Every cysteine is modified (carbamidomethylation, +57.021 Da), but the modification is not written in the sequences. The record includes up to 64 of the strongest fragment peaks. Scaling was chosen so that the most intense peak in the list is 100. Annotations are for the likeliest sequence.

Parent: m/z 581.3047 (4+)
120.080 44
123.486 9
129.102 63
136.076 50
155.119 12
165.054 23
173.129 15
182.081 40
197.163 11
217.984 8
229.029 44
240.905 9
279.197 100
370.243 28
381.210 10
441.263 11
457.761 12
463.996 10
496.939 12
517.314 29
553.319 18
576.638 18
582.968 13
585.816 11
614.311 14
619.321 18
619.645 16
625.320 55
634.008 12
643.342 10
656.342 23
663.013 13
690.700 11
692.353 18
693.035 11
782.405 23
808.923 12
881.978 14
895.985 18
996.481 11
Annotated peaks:
mz,ion
182.081,y1
619.321,y11++
370.243,b4
517.314,b5
782.405,b14++
895.985,b16++
643.342,b17+++
690.700,b19+++
120.080,immonium F
136.076,immonium Y
Putative IDs:
* KAVAFQNPQTHVIENLHAAAY (90%)
Chemical formula: C105H160N30O30; Calculated monoisotopic mass: 2321.1917 Da; Intensity explained: 31%; Cleavages seen: 8 of 20; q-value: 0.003; Species: Homo sapiens; Neutral mass: 2321.190 Da; Stretches of unproven order: K1-A4, Q6-T10, H11-E14, N15-L16

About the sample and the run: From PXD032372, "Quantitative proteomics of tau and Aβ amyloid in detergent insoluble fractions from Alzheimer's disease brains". In terms of species, the sample is from Homo sapiens. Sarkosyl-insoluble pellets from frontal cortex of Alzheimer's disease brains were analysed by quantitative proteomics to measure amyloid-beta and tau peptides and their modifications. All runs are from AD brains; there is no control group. Sample conditions: material: frontal cortex; clinical group: Alzheimer's disease. Proteolytic enzyme: Lys-N. The mass spectrometer used was Orbitrap Eclipse, with HCD as the fragmentation method.